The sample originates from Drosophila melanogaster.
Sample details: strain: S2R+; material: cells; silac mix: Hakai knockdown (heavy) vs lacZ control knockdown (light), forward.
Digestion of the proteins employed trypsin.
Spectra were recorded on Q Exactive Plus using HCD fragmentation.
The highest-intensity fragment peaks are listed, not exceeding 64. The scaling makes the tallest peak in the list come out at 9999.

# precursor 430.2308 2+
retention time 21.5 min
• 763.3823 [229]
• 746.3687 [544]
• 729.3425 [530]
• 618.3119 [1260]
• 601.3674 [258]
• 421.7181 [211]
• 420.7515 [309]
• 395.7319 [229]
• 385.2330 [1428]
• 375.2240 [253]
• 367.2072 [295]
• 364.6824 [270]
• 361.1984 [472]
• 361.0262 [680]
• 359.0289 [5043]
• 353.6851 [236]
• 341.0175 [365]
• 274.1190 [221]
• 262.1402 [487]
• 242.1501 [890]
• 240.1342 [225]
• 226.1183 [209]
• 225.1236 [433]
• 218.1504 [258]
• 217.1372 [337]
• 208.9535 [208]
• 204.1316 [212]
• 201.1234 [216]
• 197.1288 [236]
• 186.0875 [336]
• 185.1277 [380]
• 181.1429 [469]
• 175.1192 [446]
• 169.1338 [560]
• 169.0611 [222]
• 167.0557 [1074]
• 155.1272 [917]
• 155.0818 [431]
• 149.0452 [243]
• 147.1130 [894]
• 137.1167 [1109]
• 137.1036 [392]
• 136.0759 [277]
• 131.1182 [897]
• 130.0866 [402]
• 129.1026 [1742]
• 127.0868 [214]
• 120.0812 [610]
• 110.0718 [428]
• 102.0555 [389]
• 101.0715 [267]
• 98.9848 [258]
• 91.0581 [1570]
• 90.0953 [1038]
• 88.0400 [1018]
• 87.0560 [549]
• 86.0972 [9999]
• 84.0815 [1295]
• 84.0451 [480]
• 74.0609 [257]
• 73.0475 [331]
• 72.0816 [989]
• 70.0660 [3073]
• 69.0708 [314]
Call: IQNELDK, confident
Modified residues: none
Molecular formula: C36H62N10O14
Calculated monoisotopic mass: 858.4447 Da
Matched intensity: 43%
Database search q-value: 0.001
Protein's organism: Drosophila melanogaster
Explained peaks: 84.0451 immonium E-H2O, 84.0815 immonium K-NH3, 86.0972 immonium L/I, 87.0560 immonium N, 88.0400 immonium D, 101.0715 immonium Q, 102.0555 immonium E, 129.1026 y1-H2O+, 130.0866 y1-NH3+, 147.1130 y1+, 225.1236 b2-NH3+, 242.1501 b2+, 262.1402 y2+, 364.6824 y6-H2O++, 375.2240 y3+, 421.7181 precursor-NH3++, 618.3119 y5+, 729.3425 y6-NH3+, 746.3687 y6+